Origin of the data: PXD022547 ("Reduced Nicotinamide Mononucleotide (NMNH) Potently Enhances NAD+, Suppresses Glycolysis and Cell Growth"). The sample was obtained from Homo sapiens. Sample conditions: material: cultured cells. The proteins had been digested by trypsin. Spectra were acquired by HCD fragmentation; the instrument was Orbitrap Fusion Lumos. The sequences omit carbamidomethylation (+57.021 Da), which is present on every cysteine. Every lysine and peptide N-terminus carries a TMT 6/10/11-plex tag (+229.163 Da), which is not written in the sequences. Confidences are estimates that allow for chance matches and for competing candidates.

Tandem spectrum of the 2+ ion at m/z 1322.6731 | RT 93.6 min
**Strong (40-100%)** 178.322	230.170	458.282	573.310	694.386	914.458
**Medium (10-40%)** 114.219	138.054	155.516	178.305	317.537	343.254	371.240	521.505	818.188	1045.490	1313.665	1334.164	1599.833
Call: LN(deam)DGHFMPVLGFGTYAPPEVPR - fairly high
Formula: C120[13C]4H183N28[15N]O33S; Calculated mass: 2643.3358 Da; Error: -1.6 ppm; Bonds covered: 7 of 21; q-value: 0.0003; Residues whose order the peaks leave open: G4-F6, P8-A16, P17-E19, V20-R22
What each peak is:
230.170 → tag ion
343.254 → b1
371.240 → y3
458.282 → b2
573.310 → b3
694.386 → y6
914.458 → b6
1045.490 → b7
1313.665 → precursor-H2O++
1599.833 → y15